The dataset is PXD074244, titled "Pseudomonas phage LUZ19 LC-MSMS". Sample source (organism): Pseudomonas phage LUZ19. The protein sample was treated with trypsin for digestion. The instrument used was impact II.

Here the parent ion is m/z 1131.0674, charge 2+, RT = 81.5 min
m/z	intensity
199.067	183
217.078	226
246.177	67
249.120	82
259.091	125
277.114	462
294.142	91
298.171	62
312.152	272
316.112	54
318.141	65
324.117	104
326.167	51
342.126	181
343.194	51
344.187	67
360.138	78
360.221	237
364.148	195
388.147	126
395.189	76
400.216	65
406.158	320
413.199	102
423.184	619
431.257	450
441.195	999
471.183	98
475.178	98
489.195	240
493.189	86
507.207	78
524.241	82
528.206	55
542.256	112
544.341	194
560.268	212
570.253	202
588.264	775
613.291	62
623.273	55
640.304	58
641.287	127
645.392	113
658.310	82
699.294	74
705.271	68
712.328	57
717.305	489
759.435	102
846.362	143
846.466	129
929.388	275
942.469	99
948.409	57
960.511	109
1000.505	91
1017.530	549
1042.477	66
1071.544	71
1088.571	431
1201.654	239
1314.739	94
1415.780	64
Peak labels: y2 = 246.177 | y3 = 360.221 | y4 = 431.257 | y5 = 544.341 | y6 = 645.392 | y7 = 759.435 | y8 = 846.466 | y9 = 960.511 | y10 = 1017.530 | y11 = 1088.571 | y12 = 1201.654 | y13 = 1314.739 | y14 = 1415.780 | b3 = 312.152 | b4 = 441.195 | b5 = 588.264 | b6 = 717.305 | b7 = 846.362 | y3-NH3 = 343.194 | y10-NH3 = 1000.505 | y11-NH3 = 1071.544 | b3-H2O = 294.142 | b4-H2O = 423.184 | b5-H2O = 570.253 | b6-H2O = 699.294 | b8-H2O = 929.388 | b9-H2O = 1042.477 | a4 = 413.199 | a5 = 560.268 | internal-EE = 259.091 | internal-EET-H2O = 342.126 | internal-EET = 360.138 | internal-SEF = 364.148 | internal-EFE-H2O = 388.147 | internal-NTLA = 400.216 | internal-EFE = 406.158 | internal-SEFE = 493.189 | internal-FEET = 507.207
ID: (pyro)-QLSEFEETLLAGNSNTLANVK
Posterior probability: 0.99
PTMs: cyclisation to pyroglutamate on the N-terminus; Chemical formula: C98H157N25O36; Theoretical neutral mass: 2260.1223 Da; Precursor mass error: -0.9 ppm; Share of listed intensity explained: 75%; Cleavages seen: 17 of 20; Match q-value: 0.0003; Protein: Internal virion protein (gp37, A9J7C5); Protein positions: 475-495; Taxon: Pseudomonas phage; Precursor neutral mass: 2260.120 Da; Stretches of unproven order: Q1-S3, V20-K21